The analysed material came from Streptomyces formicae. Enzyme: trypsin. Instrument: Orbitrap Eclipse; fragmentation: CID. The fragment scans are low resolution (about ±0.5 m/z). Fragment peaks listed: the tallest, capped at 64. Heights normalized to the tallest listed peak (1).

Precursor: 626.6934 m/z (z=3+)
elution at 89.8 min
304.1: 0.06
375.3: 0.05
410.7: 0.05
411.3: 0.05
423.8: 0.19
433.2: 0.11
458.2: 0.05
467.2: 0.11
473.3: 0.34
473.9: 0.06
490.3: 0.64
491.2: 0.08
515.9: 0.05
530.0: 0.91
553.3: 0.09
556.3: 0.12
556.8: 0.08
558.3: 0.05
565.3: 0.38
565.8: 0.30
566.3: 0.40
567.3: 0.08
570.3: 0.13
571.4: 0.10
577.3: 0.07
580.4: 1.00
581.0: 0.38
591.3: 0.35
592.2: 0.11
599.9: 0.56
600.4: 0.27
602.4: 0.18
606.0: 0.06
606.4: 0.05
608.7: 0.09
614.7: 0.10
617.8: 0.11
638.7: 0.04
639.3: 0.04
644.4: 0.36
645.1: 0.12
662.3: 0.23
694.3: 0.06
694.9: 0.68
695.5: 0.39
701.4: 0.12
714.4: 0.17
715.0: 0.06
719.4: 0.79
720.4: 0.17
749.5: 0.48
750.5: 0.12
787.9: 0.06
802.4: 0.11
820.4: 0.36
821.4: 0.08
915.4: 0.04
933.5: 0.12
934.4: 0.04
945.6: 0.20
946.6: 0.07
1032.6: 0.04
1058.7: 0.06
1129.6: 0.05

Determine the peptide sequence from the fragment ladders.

The precursor's neutral mass is 1877.058 Da, given m/z 626.6934 and charge 3+.

Starting from water plus a proton (19.018), the y series reads from the C-terminus:
y2 304.1: +285.1 = perhaps E + R, or V + W (order unknown)
y3 433.2: +129.1 = E
y4 490.3: +57.1 = G
y5 591.3: +101.0 = T
y6 662.3: +71.0 = A
y7 719.4: +57.1 = G
y8 820.4: +101.0 = T
y9 933.5: +113.1 = L/I
y10 1032.6: +99.1 = V
y11 1129.6: +97.0 = P
Between the last y ion and the whole peptide (MH+): 748.5 = a stretch of undetermined residues

For the b series, read from the N-terminus and start from a proton (1.007):
b? 602.4: +601.4 = perhaps C(+57.02) + H, after taking off the terminal +304.21 (order unknown)
b? 749.5: +147.1 = F
b? 945.6: +196.1 = perhaps P + V (order unknown)
b? 1058.7: +113.1 = L/I

Combined: <601.4>FPVLTGATGE<285.1>. These steps give only the mass of each gap. L = Leu or Ile.

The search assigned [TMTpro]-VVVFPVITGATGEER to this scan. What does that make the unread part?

[TMTpro]-VVV accounts for the 601.4 gap (calc. 601.412).
ER accounts for the 285.1 gap (calc. 285.144).
Whole peptide: calculated 1877.058 Da, measured 1877.058.

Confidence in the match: 0.99
Peak labels:
304.1,y2
410.7,y8++
423.8,b5++
433.2,y3
458.2,y9-H2O++
467.2,y9++
490.3,y4
491.2,y4 M+1
530.0,b7++
556.3,y11-H2O++
565.3,y11++
580.4,b8++
591.3,y5
592.2,y5 M+1
599.9,b9-H2O++
602.4,b3
608.7,b9++
639.3,y12++
644.4,b10++
662.3,y6
694.9,b11++
701.4,y7-H2O
714.4,b12-H2O++
719.4,y7
720.4,y7 M+1
749.5,b4
750.5,b4 M+1
787.9,b13++
802.4,y8-H2O
820.4,y8
821.4,y8 M+1
933.5,y9
934.4,y9 M+1
945.6,b6
946.6,b6 M+1
1032.6,y10
1058.7,b7
1129.6,y11